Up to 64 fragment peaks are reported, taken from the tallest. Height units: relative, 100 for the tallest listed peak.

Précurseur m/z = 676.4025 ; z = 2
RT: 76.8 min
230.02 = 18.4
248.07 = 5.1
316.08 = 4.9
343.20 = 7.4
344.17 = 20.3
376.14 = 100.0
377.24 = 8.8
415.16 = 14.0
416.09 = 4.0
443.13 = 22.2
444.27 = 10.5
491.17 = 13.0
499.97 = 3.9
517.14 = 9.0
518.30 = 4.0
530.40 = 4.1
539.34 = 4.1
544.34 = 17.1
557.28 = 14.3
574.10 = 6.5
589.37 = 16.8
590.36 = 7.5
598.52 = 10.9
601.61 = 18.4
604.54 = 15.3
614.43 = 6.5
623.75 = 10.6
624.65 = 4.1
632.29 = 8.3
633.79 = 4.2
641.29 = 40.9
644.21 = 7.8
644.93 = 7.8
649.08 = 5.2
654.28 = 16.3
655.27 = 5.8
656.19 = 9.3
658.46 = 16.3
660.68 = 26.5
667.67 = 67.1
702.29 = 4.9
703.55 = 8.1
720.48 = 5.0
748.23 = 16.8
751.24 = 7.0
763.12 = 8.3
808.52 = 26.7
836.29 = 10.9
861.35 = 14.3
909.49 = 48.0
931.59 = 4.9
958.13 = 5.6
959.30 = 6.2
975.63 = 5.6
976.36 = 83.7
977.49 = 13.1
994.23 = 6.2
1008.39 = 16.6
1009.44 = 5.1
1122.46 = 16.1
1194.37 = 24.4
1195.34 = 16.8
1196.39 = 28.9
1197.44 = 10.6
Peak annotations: 376.14 -> y1; 491.17 -> y2; 604.54 -> y3; 751.24 -> y4; 808.52 -> y5; 909.49 -> y6; 1008.39 -> y7; 344.17 -> b1; 443.13 -> b2; 544.34 -> b3; 748.23 -> b5; 861.35 -> b6; 976.36 -> b7; 959.30 -> b7-NH3; 316.08 -> a1; 415.16 -> a2; 667.67 -> p-H2O²⁺; 377.24 -> y1 isotope; 977.49 -> b7 isotope; 1009.44 -> y7 isotope
Best candidate: (+229.16)-NVTGFIDK(+229.16), very strong
Modifications: a TMT 6/10/11-plex tag on the N-terminus and a TMT 6/10/11-plex tag on K8; Formula: C56[13C]8H104N12[15N]2O17; Calculated monoisotopic mass: 1350.7913 Da; Precursor error: -0.6 ppm; Share of listed intensity explained: 52%; Cleavages seen: 7 of 7; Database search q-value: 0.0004; Taxon: Mus musculus; Specificity: one end was not made by the enzyme; Residues whose order the peaks leave open: none

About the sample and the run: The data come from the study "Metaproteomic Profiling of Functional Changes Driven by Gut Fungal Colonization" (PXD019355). Derived from Mus musculus. Recorded for this sample: material: jejunal tissue. Enzyme: trypsin. MS2 spectra: CID, acquired on Orbitrap Fusion Lumos. Fragment tolerance: 0.5 m/z.